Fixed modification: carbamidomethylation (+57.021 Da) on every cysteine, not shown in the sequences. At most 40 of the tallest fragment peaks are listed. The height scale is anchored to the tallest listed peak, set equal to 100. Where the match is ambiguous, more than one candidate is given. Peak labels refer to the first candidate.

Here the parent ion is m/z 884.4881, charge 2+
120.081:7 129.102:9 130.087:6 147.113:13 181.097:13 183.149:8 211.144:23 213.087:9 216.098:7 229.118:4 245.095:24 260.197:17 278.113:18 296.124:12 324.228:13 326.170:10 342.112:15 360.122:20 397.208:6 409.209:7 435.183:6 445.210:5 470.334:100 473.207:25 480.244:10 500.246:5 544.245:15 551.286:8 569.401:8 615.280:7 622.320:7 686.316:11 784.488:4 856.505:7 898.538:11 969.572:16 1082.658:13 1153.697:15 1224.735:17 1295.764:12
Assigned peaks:
mz,ion
129.102,y1-H2O+
130.087,y1-NH3+
147.113,y1+
181.097,b2-CH4SO+
183.149,int. PL-CO
211.144,int. PL
213.087,int. PD
216.098,int. NT
229.118,int. DL
245.095,b2+
260.197,y2+
296.124,b3-CH4SO+
324.228,int. PLI
326.170,int. PDL
342.112,b3-H2O+
360.122,b3+
397.208,int. PDLA
409.209,b4-CH4SO+
445.210,a4+
470.334,y4+
473.207,b4+
480.244,b5-CH4SO+
544.245,b5+
551.286,b6-CH4SO+
569.401,y5+
615.280,b6+
622.320,b7-CH4SO+
686.316,b7+
784.488,y7+
898.538,y8+
969.572,y9+
1082.658,y10+
1153.697,y11+
1224.735,y12+
1295.764,y13+
Suggested sequence: M(+15.99)PDLAAALANTNVPLIK (0.99)
Modifications: oxidation on M1
Monoisotopic mass: 1766.9601 Da
Precursor error: +0.9 ppm
Share of listed intensity explained: 92%
Backbone bonds with an ion: 13 of 16
Observed mass: 1766.962 Da
Stretches of unproven order: M1-P2, T11-N12, P14-L15

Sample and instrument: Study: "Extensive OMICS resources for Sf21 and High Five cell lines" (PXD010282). Organisms in this study: Spodoptera frugiperda and Trichoplusia ni. Recorded for this sample: strain: Sf21; material: cells; extract: tryptic peptides, high pH reversed-phase prefractionated; method: MaxQuant Andromeda peak list, HCD FTMS. Cleavage enzyme: trypsin. Note that fragments of known charge are reported as if singly charged.